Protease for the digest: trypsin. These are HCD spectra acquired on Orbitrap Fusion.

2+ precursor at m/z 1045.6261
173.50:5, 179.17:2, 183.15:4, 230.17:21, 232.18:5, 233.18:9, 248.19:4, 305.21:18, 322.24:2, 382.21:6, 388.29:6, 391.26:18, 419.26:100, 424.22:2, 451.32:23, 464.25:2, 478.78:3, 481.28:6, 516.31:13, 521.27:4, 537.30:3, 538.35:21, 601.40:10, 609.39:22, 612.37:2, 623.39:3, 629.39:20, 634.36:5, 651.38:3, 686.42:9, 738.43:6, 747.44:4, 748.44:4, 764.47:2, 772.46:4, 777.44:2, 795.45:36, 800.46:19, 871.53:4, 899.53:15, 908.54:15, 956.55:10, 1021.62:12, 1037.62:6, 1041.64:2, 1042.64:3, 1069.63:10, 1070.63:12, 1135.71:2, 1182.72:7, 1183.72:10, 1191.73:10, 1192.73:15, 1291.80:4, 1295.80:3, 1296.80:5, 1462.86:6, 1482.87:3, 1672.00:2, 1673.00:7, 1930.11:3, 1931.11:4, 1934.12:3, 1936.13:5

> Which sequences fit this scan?
[TMTpro]-NPLGNVGLLIGEASK[TMTpro]
Probability correct: 0.99

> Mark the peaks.
305.21: intact tag; 382.21: internal PLGN; 391.26: a1; 419.26: b1; 451.32: y1; 481.28: internal PLGNV; 516.31: b2; 538.35: y2; 601.40: a3; 609.39: y3; 612.37: b3-NH3; 629.39: b3; 686.42: b4; 738.43: y4; 772.46: a5; 777.44: y5-H2O; 795.45: y5; 800.46: b5; 871.53: a6; 899.53: b6; 908.54: y6; 956.55: b7; 1021.62: y7; 1041.64: a8; 1042.64: a8 iso1; 1069.63: b8; 1070.63: b8 iso1; 1182.72: b9; 1191.73: y9; 1192.73: y9 iso1; 1295.80: b10; 1296.80: b10 iso1; 1672.00: y14